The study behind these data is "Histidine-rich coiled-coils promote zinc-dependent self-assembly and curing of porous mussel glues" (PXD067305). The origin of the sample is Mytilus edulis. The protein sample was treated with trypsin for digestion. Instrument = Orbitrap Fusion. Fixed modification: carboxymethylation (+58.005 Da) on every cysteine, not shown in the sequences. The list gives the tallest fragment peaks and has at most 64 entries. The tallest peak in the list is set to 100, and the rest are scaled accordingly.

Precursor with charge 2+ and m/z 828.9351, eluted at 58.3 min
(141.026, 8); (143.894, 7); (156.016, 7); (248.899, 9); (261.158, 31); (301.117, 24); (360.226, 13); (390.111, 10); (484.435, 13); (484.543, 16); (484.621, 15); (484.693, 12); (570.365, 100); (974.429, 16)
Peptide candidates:
1. [+42.0106]-SGNVGM[+15.9949]EQLIPIVNK | very likely
Modifications: acetylation on the N-terminus and oxidation on M6
Molecular formula: C71H121N19O24S
Monoisotopic mass: 1655.8553 Da
Share of listed intensity explained: 66%
Bond coverage: 5 of 14
Order not fixed by the main ion series: S1-N3, V4-L9, P11-I12, N14-K15
Interpreted peaks: 570.365 (y5), 261.158 (y2), 301.117 (b3), 974.429 (b9), 360.226 (y3)